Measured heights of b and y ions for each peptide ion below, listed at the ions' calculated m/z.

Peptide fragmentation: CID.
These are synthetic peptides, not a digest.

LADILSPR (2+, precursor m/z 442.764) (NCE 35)
175.119 46 y1
185.128 27 b2
236.648 1 y4^2
272.172 14 y2
293.190 1 y5^2
300.155 26 b3
350.703 3 y6^2
359.204 90 y3
386.222 7 y7^2
413.239 57 b4
472.288 100 y4
526.324 60 b5
585.372 20 y5
613.356 8 b6
700.399 89 y6
710.408 1 b7
771.436 7 y7

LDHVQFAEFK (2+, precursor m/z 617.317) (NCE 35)
229.118 1 b2
294.181 28 y2
297.156 1 b5^2
321.168 1 y5^2
366.177 20 b3
385.198 1 y6^2
406.208 1 b7^2
423.224 5 y3
465.246 13 b4
470.730 1 b8^2
494.261 9 y4
503.261 100 y8^2
544.264 1 b9^2
560.775 18 y9^2
593.304 9 b5
641.329 15 y5
740.373 7 b6
769.388 39 y6
811.410 8 b7
868.456 31 y7
940.452 36 b8
1005.515 6 y8
1087.521 9 b9
1120.542 1 y9

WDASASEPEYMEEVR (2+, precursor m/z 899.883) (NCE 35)
274.187 1 y2
302.114 2 b2
373.151 3 b3
403.230 2 y3
460.183 2 b4
478.213 1 y7^2
526.740 1 y8^2
531.220 3 b5
532.273 4 y4
591.261 1 y9^2
618.252 1 b6
634.777 1 y10^2
663.313 6 y5
670.295 1 y11^2
713.811 1 y12^2
747.294 16 b7
749.330 4 y13^2
806.843 1 y14^2
826.376 5 y6
844.347 1 b8
955.419 2 y7
973.390 1 b9
1052.472 100 y8
1136.453 2 b10
1181.514 18 y9
1267.494 2 b11
1268.546 32 y10
1339.583 11 y11
1396.536 1 b12
1426.615 7 y12
1497.653 3 y13
1525.579 1 b13
1612.680 1 y14
1624.647 2 b14

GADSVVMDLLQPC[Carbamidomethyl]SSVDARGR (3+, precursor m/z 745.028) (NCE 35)
230.143 1 y4^2
232.140 1 y2
244.093 1 b3
287.656 1 y5^2
331.125 1 b4
337.191 1 y6^2
380.707 1 y7^2
388.242 1 y3
424.223 1 y8^2
430.193 7 b5
459.279 1 y4
504.238 1 y9^2
529.262 4 b6
552.764 25 y10^2
574.306 1 y5
616.794 42 y11^2
660.302 5 b7
673.336 22 y12^2
673.374 22 y6
729.878 10 y13^2
760.406 1 y7
775.329 2 b8
787.391 23 y14^2
847.438 1 y8
852.911 45 y15^2
888.413 7 b9
902.446 100 y16^2
951.980 8 y17^2
995.496 7 y18^2
1001.472 12 b19^2
1001.497 12 b10
1007.469 1 y9
1053.009 5 y19^2
1104.521 1 y10
1129.556 8 b11
1345.664 1 y12
1386.639 1 b13
1458.748 1 y13
1473.671 1 b14
1659.772 1 b16

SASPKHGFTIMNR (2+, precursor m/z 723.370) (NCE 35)
246.108 1 b3
289.162 3 y2
333.172 1 b7^2
343.161 1 b4
391.205 2 y6^2
406.706 2 b8^2
420.202 7 y3
457.230 1 b9^2
471.256 4 b5
488.245 35 y8^2
533.286 6 y4
552.293 12 y9^2
579.292 1 b11^2
600.819 81 y10^2
608.315 7 b6
634.334 10 y5
636.314 5 b12^2
644.335 37 y11^2
665.337 14 b7
679.854 7 y12^2
781.403 10 y6
812.405 6 b8
838.424 58 y7
913.453 1 b9
975.483 100 y8
1026.537 4 b10
1103.578 4 y9
1157.577 2 b11
1200.631 8 y10
1271.620 4 b12
1287.663 1 y11

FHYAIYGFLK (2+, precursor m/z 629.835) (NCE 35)
260.197 2 y2
285.135 45 b2
314.179 1 y5^2
398.195 1 b6^2
406.239 1 y7^2
407.265 2 y3
448.198 20 b3
464.287 5 y4
500.240 1 b8^2
519.235 5 b4
556.300 25 y9^2
556.782 25 b9^2
627.350 1 y5
740.434 9 y6
795.382 4 b6
811.471 32 y7
852.404 2 b7
974.535 100 y8
999.472 3 b8
1111.594 3 y9
1112.556 8 b9

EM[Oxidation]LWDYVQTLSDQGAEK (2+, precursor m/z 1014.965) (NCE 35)
347.193 2 y3
390.169 5 b3
404.214 8 y4
424.211 1 y8^2
532.273 14 y5
576.249 8 b4
588.299 1 y11^2
647.299 17 y6
691.276 6 b5
727.344 1 y13^2
734.332 100 y7
820.384 5 y14^2
847.416 31 y8
854.339 13 b6
876.926 4 y15^2
948.463 67 y9
950.443 4 y16^2
953.407 31 b7
1076.522 68 y10
1081.466 15 b8
1175.590 48 y11
1182.514 9 b9
1295.598 18 b10
1338.654 29 y12
1382.630 4 b11
1453.681 38 y13
1497.657 5 b12
1625.715 4 b13
1639.760 12 y14
1682.737 1 b14
1752.844 7 y15
1753.774 7 b15
1882.816 3 b16

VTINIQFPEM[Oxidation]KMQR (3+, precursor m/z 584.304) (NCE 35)
175.119 1 y1
201.123 5 b2
303.178 1 y2
314.207 1 b3
355.178 2 y5^2
419.699 1 y6^2
428.250 2 b4
434.218 1 y3
468.225 7 y7^2
541.334 15 b5
541.760 15 y8^2
562.313 7 y4
605.789 17 y9^2
659.347 1 b11^2
662.331 9 y10^2
669.393 2 b6
709.348 1 y5
719.352 53 y11^2
724.867 1 b12^2
775.895 100 y12^2
788.897 1 b13^2
816.461 1 b7
826.418 21 y13^2
838.391 1 y6
913.514 1 b8
935.444 1 y7
1042.557 1 b9
1082.512 1 y8
1210.571 1 y9

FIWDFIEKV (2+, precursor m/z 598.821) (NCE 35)
246.181 6 y2
261.160 23 b2
375.224 5 y3
447.239 5 b3
468.745 7 y7^2
488.308 4 y4
525.287 1 y8^2
540.282 16 b8^2
562.266 5 b4
635.376 5 y5
709.334 5 b5
750.403 14 y6
822.419 12 b6
936.483 100 y7
951.461 28 b7
1049.567 1 y8
1079.556 12 b8

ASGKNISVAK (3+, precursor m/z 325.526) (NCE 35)
147.113 3 y1
159.076 14 b2
159.113 14 y3^2
172.600 1 b4^2
202.629 3 y4^2
216.098 1 b3
218.150 4 y2
259.171 3 y5^2
286.164 5 b6^2
316.192 14 y6^2
317.218 29 y3
344.193 1 b4
379.214 2 b8^2
380.240 1 y7^2
404.250 16 y4
408.751 100 y8^2
414.732 3 b9^2
452.267 56 y9^2
458.236 14 b5
517.334 1 y5
571.320 4 b6
631.377 1 y6
658.352 1 b7
757.420 1 b8

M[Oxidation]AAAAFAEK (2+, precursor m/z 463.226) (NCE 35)
147.113 2 y1
219.080 59 b2
247.634 1 y4^2
276.155 3 y2
283.153 1 y5^2
290.117 36 b3
347.193 12 y3
354.190 2 y7^2
361.154 13 b4
432.191 52 b5
494.261 27 y4
565.298 35 y5
579.260 4 b6
636.335 99 y6
650.297 3 b7
707.372 100 y7
778.409 14 y8
779.339 8 b8